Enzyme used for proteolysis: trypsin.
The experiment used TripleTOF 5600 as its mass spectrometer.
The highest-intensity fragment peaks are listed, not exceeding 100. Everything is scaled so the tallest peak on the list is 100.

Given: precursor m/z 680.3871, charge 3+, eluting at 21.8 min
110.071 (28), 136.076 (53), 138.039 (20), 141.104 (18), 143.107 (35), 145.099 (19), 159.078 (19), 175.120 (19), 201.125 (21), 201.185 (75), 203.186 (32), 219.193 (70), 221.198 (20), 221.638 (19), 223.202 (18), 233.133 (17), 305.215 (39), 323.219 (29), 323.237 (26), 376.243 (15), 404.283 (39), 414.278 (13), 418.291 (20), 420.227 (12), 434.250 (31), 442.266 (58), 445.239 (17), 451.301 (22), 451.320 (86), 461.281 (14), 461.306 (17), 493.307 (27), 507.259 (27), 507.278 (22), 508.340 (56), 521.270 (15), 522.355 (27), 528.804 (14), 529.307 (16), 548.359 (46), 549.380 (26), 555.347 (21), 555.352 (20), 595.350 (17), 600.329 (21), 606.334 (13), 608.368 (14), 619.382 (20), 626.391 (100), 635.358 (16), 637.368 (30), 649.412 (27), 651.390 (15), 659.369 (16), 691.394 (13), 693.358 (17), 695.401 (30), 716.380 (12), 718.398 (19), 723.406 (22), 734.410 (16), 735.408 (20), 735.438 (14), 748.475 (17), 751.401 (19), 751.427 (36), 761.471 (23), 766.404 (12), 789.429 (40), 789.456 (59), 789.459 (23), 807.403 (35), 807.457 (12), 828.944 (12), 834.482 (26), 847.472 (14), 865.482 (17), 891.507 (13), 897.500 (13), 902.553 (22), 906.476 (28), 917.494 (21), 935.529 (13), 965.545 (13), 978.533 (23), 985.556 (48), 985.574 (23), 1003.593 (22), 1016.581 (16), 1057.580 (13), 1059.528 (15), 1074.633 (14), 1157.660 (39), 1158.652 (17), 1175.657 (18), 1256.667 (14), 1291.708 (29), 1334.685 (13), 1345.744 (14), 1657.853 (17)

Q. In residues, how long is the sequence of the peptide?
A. Peptide length = 13 residues.

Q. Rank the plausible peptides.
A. [+304.2054]-HLAYLTATLNEGK[+304.2054]
Chance of being right: 99%

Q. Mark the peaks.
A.
b3+	626.391
y1+	451.320
b4+	789.456
b1+	442.266
y2+	508.340
imm Y	136.076
b8-H2O+	1157.660
whole tag	305.215
y4+	751.427
imm H	110.071
b6-H2O+	985.574
b6+	1003.593
b5+	902.553
b2+	555.352
y3-H2O+	619.382
b1++	221.638
b8+	1175.657
b7-H2O++ M+1	529.307
y4-NH3+	734.410
b7+	1074.633
b7-H2O++	528.804
y5-NH3+	847.472
y6+	965.545
a1+	414.278

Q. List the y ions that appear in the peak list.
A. y1, y2, y4 and y6.

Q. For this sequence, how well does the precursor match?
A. Against the calculated m/z of 680.3964, the error is -13.6 ppm.

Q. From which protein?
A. Dolichyl-diphosphooligosaccharide--protein glycosyltransferase subunit 1 (Ahy_A07g034914, A0A445CDB6), residues 73 to 85 (shared; other genes: 1).